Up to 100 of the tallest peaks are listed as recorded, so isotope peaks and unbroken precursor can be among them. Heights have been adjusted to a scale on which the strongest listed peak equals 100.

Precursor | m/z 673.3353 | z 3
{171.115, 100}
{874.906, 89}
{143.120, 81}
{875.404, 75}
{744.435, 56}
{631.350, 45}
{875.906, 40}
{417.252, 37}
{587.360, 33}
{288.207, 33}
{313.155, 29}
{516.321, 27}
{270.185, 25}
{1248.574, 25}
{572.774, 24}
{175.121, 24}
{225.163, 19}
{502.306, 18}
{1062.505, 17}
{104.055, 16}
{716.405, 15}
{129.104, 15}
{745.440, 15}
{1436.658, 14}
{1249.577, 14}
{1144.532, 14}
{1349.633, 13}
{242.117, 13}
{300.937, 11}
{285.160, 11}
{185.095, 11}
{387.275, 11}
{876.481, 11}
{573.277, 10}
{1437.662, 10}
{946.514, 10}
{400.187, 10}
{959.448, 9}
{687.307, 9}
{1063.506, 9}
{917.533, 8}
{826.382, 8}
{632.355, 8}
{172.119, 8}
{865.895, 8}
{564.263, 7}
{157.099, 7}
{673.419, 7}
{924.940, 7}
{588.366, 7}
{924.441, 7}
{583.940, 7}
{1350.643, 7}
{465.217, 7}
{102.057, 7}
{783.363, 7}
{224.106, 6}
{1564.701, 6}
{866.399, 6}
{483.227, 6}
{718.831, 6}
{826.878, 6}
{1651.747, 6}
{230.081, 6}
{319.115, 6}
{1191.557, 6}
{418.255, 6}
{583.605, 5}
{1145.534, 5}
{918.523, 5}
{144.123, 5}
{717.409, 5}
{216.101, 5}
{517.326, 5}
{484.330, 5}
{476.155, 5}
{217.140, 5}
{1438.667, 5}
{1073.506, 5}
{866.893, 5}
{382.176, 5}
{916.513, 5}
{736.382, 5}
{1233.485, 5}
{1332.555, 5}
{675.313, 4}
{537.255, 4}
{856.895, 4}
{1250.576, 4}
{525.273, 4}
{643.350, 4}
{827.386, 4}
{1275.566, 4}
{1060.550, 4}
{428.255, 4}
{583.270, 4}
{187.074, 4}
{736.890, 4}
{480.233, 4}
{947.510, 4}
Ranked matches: unidentified
Neutral mass: 2016.984 Da

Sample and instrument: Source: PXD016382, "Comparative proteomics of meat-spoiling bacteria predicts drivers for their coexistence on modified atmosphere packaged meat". Recorded for this sample: material: bacterial cells; medium: meat simulation medium; time: exponential growth phase. Cleaved with trypsin. Tandem mass spectra were obtained on Q Exactive HF-X by means of HCD fragmentation.